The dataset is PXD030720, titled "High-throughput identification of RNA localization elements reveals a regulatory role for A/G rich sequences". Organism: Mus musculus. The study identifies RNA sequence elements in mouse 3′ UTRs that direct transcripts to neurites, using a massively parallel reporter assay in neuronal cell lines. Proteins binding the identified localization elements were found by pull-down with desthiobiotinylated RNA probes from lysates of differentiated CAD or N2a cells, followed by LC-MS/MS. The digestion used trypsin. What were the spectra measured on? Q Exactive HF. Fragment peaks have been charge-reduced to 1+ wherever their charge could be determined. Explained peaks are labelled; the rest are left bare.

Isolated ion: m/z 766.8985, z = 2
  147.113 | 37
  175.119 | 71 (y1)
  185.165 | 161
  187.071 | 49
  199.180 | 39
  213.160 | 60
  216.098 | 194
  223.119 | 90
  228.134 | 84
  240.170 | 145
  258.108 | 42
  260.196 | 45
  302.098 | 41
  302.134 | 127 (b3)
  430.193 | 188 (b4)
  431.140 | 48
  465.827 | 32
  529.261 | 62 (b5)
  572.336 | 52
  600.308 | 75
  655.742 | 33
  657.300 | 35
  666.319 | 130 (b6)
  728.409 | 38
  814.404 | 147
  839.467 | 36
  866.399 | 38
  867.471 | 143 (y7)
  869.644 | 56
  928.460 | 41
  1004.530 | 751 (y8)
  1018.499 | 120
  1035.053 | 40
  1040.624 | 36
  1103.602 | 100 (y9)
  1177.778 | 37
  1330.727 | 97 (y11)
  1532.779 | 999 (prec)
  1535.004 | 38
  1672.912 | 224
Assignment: SDVQVHVPTFTFR (prob. 99%)
Formula: C70H105N19O20
Calculated mass: 1531.7783 Da
Error: +2.7 ppm
Intensity explained: 56%
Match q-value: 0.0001
Species: Mus musculus
Precursor neutral mass: 1531.782 Da
Order not fixed by the main ion series: S1-D2, V7-F12